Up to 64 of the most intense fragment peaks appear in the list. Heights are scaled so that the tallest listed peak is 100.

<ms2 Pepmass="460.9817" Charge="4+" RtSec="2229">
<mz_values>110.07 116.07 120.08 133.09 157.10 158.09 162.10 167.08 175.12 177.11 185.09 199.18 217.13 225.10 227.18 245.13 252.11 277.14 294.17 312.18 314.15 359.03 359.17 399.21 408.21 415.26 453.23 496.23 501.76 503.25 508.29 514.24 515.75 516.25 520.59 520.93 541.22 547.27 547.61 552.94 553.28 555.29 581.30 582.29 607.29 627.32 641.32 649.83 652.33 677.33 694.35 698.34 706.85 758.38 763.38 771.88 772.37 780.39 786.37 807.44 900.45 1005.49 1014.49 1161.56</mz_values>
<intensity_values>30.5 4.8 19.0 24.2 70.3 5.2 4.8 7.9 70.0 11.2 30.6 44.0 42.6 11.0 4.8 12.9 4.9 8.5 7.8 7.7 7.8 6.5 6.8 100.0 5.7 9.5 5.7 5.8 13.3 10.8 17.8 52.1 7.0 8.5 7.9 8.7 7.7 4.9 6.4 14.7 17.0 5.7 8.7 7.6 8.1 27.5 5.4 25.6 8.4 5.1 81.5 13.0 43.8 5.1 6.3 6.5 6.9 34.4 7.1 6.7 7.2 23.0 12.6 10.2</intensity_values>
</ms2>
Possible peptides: {"PSPFNHRPGSHLDSHR": "very strong"}
Mods: none; Calculated monoisotopic mass: 1839.8877 Da; Error: +5.4 ppm; Matched intensity: 68%; Bond coverage: 11 of 15
Peak identities: 110.07 Imm-H, 120.08 Imm-F, 157.10 a2+, 158.09 y1-NH3+, 167.08 b2-H2O+, 175.12 y1+, 185.09 b2+, 217.13 int PF-CO, 225.10 int SH, 245.13 int PF, 252.11 int NH, 294.17 y2-H2O+, 312.18 y2+, 359.17 int PFN, 399.21 y3+, 408.21 int NHR, 496.23 y4-H2O+, 503.25 y9++, 514.24 y4+, 520.59 y13+++, 520.93 y13+++ isotope, 552.94 y14+++, 553.28 y14+++ isotope, 581.30 y10++, 607.29 int PGSHLD, 627.32 y5+, 641.32 y11-NH3++, 649.83 y11++, 652.33 int PFNHR, 698.34 y12-NH3++, 706.85 y12++, 771.88 y13-NH3++, 772.37 y13-NH3++ isotope, 780.39 y13++, 1005.49 y9+

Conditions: The origin of the sample is Homo sapiens. Fragmentation used: HCD.